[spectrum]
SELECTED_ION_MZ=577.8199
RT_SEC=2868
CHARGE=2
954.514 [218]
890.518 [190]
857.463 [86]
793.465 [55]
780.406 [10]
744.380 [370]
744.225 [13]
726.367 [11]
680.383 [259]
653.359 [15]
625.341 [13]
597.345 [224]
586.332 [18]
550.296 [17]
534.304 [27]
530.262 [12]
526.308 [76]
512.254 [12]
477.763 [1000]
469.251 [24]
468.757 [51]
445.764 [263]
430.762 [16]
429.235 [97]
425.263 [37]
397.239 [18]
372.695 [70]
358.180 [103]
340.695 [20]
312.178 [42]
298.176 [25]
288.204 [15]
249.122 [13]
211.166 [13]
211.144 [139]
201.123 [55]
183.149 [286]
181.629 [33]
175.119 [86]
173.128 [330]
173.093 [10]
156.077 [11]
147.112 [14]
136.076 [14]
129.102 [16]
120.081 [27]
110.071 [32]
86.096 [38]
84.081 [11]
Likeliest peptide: SLPIM[+15.9949]ATLHR - near certain, 99%
Mods: oxidation on M5; Calculated mass: 1153.6278 Da; Precursor error: -2.2 ppm; Explained intensity: 94%; Backbone bonds with an ion: 9 of 9; Termini: one end was not made by the enzyme; Stretches of unproven order: none
Interpreted peaks: immonium L/I at 86.096; immonium H at 110.071; internal AT at 173.093; a2 at 173.128; y1 at 175.119; internal LP-CO at 183.149; b2 at 201.123; internal LP at 211.144; b3 at 298.176; y2 at 312.178; y6-CH4SO++ at 340.695; internal PIM[+15.9949] at 358.180; y6++ at 372.695; y7-CH4SO++ at 397.239; y3 at 425.263; y7++ at 429.235; y8-CH4SO++ at 445.764; y8-H2O++ at 468.757; y8-NH3++ at 469.251; y8++ at 477.763; y4 at 526.308; internal PIM[+15.9949]AT at 530.262; y9++ at 534.304; y5 at 597.345; y6-CH4SO at 680.383; y6-H2O at 726.367; y6 at 744.380; y7-CH4SO at 793.465; y7 at 857.463; y8-CH4SO at 890.518; y8 at 954.514

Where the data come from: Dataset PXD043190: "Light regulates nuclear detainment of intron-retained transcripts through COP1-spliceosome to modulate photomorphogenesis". The sample under study is from Arabidopsis thaliana. Recorded for this sample: genotype: DCS3 overexpression (HA tag); treatment: immunoprecipitation bait DCS3 (HA tag). Peptides were generated by digestion with trypsin. The instrument in this experiment was Orbitrap Fusion; ions were fragmented by HCD.